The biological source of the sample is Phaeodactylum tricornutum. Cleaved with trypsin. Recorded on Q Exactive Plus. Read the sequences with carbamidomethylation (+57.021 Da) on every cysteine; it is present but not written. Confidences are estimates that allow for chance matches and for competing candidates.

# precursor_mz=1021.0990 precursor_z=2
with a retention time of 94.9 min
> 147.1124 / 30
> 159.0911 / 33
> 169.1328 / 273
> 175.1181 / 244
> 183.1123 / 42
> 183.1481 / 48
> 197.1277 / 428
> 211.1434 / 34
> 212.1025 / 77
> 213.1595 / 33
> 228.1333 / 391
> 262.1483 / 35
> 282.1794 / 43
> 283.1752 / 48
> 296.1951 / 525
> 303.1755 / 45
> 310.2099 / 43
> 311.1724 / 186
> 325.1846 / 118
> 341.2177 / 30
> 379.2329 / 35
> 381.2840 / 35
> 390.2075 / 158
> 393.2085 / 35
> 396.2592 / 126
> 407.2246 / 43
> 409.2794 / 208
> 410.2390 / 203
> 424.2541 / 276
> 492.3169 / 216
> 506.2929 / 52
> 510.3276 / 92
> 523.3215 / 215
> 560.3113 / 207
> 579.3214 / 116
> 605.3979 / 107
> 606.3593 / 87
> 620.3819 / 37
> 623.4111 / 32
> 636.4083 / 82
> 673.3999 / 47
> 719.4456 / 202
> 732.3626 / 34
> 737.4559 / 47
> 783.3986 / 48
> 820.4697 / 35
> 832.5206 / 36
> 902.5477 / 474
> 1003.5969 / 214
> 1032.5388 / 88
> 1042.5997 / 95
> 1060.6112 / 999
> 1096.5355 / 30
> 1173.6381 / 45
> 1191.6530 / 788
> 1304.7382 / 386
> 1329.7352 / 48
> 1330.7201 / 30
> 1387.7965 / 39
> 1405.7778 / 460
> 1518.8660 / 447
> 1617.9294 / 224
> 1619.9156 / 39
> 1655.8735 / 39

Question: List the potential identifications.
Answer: INPVVLTLMGTPLIYLGAR
Confidence in the match: near certain

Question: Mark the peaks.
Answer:
169.1328 PV-CO internal
175.1181 y1
183.1481 PL-CO internal
197.1277 PV internal
211.1434 PL internal
212.1025 NP internal
213.1595 VL internal
228.1333 b2
296.1951 PVV internal
303.1755 y3
311.1724 NPV internal
325.1846 b3
396.2592 a4
407.2246 b4-NH3
409.2794 PVVL internal
410.2390 NPVV internal
424.2541 b4
506.2929 b5-NH3
510.3276 PVVLT internal
523.3215 b5
579.3214 y5
623.4111 PVVLTL internal
636.4083 b6
719.4456 b7-H2O
737.4559 b7
832.5206 b8-H2O
902.5477 y8
1003.5969 y9
1042.5997 y10-H2O
1060.6112 y10
1173.6381 y11-H2O
1191.6530 y11
1304.7382 y12
1405.7778 y13
1518.8660 y14
1617.9294 y15

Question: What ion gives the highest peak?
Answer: m/z 1060.6112 is assigned as y10, that is, the last 10 residues (GTPLIYLGAR), charge 1+.

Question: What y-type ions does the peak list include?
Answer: y1, y3, y5, y8, y9, y10, y11, y12, y13, y14 and y15.